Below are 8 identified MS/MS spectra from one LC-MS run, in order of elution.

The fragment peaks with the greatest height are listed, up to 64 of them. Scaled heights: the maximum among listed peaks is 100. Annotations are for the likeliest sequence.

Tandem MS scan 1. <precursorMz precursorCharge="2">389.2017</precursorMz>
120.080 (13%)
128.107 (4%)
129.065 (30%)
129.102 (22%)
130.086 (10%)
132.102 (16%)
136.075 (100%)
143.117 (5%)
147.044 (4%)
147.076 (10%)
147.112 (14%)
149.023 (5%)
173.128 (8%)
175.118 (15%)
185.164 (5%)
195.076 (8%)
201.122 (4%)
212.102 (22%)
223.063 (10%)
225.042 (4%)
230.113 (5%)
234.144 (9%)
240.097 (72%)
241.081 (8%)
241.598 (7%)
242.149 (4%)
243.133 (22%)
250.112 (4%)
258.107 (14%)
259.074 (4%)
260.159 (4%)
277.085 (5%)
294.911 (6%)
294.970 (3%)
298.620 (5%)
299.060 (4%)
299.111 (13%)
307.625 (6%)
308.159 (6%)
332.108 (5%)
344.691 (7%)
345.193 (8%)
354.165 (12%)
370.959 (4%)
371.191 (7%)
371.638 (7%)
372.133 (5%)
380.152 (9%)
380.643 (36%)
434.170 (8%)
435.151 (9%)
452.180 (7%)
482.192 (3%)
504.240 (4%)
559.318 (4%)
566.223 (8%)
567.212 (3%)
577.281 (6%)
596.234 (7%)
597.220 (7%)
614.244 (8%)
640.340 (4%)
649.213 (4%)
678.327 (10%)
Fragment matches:
* 129.102 = y1-H2O
* 147.112 = y1
* 678.327 = y6
* 130.086 = y1-NH3
* 234.144 = y2
* 173.128 = a2
* 577.281 = y5
* 201.122 = b2
Top candidate: VTDDISK [90%]
Source protein: Nebulin (Neb, A0A571BF58); Residues: 6016-6022

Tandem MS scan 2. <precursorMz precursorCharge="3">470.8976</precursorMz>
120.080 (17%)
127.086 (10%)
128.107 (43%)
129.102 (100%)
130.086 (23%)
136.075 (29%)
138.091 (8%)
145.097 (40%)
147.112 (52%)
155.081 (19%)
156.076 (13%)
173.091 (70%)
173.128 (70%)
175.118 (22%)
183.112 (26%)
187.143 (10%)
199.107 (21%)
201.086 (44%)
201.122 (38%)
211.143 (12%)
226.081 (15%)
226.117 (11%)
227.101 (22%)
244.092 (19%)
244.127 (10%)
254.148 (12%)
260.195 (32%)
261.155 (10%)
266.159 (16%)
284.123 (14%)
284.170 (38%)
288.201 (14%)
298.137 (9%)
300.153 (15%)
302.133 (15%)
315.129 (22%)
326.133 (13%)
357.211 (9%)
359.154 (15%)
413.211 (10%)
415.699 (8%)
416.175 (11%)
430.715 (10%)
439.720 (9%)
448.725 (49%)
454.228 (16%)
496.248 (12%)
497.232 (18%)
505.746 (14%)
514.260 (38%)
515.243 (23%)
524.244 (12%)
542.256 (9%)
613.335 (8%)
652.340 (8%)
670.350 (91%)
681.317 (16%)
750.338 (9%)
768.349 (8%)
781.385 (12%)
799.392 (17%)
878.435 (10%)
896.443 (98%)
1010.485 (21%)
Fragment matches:
* 129.102 = y1-H2O
* 896.443 = y8
* 670.350 = y6
* 173.091 = TA internal
* 173.128 = a2
* 147.112 = y1
* 448.725 = y8^2+
* 201.086 = AE internal
* 145.097 = TA-CO internal
* 284.170 = y2
* 514.260 = y4
* 201.122 = b2
* 183.112 = b2-H2O
* 130.086 = y1-NH3
* 515.243 = b5
* 227.101 = PE internal
* 315.129 = AEN internal
* 1010.485 = y9
* 199.107 = PE-CO internal
* 244.092 = EN internal
* 155.081 = TA-H2O internal
* 497.232 = b5-H2O
* 799.392 = y7
* 266.159 = y2-H2O
* 226.081 = EN-H2O internal
* 302.133 = TAE internal
* 284.123 = PEG internal
* 505.746 = y9^2+
* 254.148 = b3-H2O
* 496.248 = y4-H2O
* 781.385 = y7-H2O
* 416.175 = TAEN internal
* 878.435 = y8-H2O
* 413.211 = y3
* 439.720 = y8-H2O^2+
* 652.340 = y6-H2O
Top candidate: VTAENPEGVTEHK [99%]
Source protein: Titin (Ttn, A2ASS6); Residues: 1918-1930

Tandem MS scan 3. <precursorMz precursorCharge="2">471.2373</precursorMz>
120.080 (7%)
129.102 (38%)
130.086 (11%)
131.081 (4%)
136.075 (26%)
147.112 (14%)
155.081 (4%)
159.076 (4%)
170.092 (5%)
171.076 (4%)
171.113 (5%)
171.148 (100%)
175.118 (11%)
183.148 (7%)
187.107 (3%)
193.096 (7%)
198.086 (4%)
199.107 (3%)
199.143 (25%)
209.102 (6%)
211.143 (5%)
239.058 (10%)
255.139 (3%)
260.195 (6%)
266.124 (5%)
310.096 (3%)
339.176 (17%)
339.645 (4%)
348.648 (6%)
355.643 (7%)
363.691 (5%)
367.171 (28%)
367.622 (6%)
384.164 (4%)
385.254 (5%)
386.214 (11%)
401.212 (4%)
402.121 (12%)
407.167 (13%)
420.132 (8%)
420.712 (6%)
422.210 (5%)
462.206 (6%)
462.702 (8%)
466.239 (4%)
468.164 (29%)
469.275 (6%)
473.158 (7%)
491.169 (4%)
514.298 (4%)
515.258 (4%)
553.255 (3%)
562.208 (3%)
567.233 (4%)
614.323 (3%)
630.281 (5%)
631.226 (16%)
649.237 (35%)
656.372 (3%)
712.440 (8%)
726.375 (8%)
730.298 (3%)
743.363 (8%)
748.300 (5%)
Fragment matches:
* 386.214 = y3
* 175.118 = y1
* 743.363 = y6
* 420.712 = y7^2+
* 630.281 = y5
* 171.113 = a2
* 199.107 = b2
Top candidate: TPLEDPNR [90%]
Source protein: Phosphorylase b kinase regulatory subunit beta (Phkb, Q7TSH2); Residues: 332-339

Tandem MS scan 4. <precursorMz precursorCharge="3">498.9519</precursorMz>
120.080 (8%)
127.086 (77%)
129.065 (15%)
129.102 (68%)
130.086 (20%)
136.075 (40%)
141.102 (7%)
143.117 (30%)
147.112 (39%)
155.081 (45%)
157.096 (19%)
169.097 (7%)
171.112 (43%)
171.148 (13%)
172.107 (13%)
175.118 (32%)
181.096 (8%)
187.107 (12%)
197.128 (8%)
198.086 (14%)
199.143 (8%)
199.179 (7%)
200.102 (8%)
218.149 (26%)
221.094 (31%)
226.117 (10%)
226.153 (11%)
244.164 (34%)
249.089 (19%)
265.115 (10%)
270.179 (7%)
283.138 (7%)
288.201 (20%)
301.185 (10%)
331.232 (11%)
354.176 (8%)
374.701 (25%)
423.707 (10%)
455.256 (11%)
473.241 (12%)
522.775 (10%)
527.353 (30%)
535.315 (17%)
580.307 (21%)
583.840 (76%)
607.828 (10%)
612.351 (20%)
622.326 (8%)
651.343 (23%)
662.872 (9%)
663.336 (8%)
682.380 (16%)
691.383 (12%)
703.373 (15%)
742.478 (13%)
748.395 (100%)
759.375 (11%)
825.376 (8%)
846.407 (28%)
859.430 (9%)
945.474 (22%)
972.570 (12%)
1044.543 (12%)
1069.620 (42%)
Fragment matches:
* 583.840 = y11^2+
* 129.102 = y1-H2O
* 171.112 = b2
* 1069.620 = y10
* 147.112 = y1
* 244.164 = a3
* 143.117 = a2
* 527.353 = y5
* 218.149 = y2
* 130.086 = y1-NH3
* 612.351 = y12^2+
* 535.315 = y10^2+
* 682.380 = y14-H2O^2+
* 742.478 = y7
* 691.383 = y14^2+
* 972.570 = y9
* 331.232 = y3
* 662.872 = y13^2+
Top candidate: IGTGPPTESKPVIAK [99%]
Source protein: Titin (Ttn, A2ASS6); Residues: 20165-20179

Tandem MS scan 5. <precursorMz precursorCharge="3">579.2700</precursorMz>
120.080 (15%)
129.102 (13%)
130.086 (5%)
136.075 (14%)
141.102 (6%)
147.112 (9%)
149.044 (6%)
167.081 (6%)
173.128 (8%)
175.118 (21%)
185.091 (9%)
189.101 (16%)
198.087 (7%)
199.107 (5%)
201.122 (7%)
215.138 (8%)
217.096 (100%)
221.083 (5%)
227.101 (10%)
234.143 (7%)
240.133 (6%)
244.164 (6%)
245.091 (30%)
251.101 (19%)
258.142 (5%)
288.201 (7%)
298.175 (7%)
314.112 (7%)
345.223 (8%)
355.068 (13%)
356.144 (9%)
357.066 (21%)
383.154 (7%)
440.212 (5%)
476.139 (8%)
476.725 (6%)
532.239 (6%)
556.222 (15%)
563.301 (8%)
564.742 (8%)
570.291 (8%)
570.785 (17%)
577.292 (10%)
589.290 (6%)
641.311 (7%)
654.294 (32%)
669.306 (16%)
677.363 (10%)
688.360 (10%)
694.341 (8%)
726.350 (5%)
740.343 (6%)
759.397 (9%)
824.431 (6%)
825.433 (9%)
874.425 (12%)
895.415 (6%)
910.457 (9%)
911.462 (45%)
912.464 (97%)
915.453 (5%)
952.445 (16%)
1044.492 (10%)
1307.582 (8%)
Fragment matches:
* 654.294 = y11^2+
* 175.118 = y1
* 952.445 = y8
* 1307.582 = y11
* 532.239 = y9-H2O^2+
* 476.725 = y8^2+
* 589.290 = y5
* 726.350 = y6
Top candidate: MPSIPEEPEHGDLER [90%]
Source protein: Striated muscle-specific serine/threonine-protein kinase (Speg, Q62407); Residues: 1175-1189

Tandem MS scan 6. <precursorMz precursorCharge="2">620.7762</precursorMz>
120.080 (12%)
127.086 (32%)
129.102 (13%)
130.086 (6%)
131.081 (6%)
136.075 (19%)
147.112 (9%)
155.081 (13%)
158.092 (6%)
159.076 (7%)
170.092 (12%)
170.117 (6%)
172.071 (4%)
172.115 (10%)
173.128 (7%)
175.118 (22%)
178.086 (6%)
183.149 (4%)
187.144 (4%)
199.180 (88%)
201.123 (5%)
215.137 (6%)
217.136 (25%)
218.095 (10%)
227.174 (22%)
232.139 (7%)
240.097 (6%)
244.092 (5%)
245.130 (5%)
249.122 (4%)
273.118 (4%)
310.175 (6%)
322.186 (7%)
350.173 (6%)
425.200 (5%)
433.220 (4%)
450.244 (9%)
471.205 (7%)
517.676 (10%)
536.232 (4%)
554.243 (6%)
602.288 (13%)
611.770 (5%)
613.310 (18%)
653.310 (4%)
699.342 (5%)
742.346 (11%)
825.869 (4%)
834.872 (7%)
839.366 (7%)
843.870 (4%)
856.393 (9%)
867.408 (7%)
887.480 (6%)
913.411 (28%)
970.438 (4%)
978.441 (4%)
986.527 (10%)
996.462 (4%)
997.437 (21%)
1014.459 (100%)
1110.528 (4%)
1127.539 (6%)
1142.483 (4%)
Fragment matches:
* 136.075 = immonium Y
* 129.102 = y1-H2O
* 218.095 = a2
* 147.112 = y1
* 867.408 = y7
* 310.175 = y2
* 554.243 = y4
* 130.086 = y1-NH3
* 425.200 = y3
* 611.770 = p-H2O^2+
* 653.310 = y5
* 978.441 = y8-NH3
* 536.232 = y4-H2O
Top candidate: NMQDVVEDYK [90%]
Source protein: Keratin, type II cytoskeletal 1b (Krt77, Q6IFZ6); Residues: 245-254
Looks chimeric with: LITGNEYQFR (2+), giving y1 175.118, b2 227.174, y2 322.186, y3 450.244, y4 613.310, y5 742.346, y6 856.393, y7 913.411, y8 1014.459, y9 1127.539

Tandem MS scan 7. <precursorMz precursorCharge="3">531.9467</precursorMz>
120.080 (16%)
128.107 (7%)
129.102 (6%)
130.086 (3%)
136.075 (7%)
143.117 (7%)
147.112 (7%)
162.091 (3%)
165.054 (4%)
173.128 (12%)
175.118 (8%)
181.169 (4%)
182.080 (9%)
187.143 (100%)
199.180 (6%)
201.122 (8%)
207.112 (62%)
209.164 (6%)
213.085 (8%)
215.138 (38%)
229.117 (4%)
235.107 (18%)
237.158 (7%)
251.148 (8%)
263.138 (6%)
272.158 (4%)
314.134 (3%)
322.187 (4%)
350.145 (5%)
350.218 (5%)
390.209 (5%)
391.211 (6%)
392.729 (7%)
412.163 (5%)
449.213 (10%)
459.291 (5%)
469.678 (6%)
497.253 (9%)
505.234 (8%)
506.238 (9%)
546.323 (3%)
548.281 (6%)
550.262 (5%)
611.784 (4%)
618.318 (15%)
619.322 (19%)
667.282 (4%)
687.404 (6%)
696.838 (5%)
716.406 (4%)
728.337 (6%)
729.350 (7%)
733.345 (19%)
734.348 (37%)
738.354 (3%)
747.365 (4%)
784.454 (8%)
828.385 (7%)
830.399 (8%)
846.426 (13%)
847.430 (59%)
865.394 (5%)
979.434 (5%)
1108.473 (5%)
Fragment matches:
* 497.253 = b4
* 201.122 = y2-NH3
* 251.148 = b2
* 784.454 = y7
* 392.729 = y7^2+
* 147.112 = y1
* 687.404 = y6
* 129.102 = y1-H2O
* 350.218 = b3
* 459.291 = y4
* 130.086 = y1-NH3
Top candidate: IHVM[Oxidation]PDTPDILQAK [90%]
Source protein: Nebulin (Neb, A0A571BF58); Residues: 2243-2256
Looks chimeric with: TLLDIDNTR (2+), giving y1 175.118, b2 215.138, y3 390.209, y4 505.234, y5 618.318, y6 733.345, y7 846.426

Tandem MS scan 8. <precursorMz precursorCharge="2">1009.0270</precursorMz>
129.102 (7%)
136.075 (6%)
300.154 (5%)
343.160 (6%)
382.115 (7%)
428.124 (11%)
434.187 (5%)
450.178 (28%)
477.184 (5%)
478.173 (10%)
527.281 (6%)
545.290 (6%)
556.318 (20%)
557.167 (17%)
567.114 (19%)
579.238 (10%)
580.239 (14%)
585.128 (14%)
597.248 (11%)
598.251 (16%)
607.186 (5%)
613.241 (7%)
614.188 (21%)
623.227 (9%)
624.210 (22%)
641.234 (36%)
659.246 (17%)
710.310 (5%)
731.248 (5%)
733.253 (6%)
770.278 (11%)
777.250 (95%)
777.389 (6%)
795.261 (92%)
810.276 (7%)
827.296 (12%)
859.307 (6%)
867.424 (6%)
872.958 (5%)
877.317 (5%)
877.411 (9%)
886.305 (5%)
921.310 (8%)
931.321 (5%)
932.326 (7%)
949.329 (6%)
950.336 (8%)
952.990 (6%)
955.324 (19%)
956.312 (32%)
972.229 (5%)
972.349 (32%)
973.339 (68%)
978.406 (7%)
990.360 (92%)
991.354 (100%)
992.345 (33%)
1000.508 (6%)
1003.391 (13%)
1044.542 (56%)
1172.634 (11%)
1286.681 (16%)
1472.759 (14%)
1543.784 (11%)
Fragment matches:
* 1044.542 = y10
* 556.318 = y6
* 1286.681 = y12
* 1472.759 = y13
* 1543.784 = y14
* 1172.634 = y11
* 136.075 = immonium Y
* 343.160 = b4-H2O
* 545.290 = b6
* 527.281 = b6-H2O
* 1000.508 = p-NH3^2+
Top candidate: SSVSLAWNKPIYDGGAPVR [90%]
Source protein: Titin (Ttn, A2ASS6); Residues: 26806-26824

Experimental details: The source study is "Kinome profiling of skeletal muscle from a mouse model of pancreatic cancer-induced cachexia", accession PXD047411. The specimen is from Mus musculus. Sample conditions: strain: C57BL/6J; material: quadriceps muscle; extract: multiplexed kinase inhibitor bead enrichment. Protein digestion was performed with trypsin. MS/MS on Q Exactive HF, fragmentation by HCD.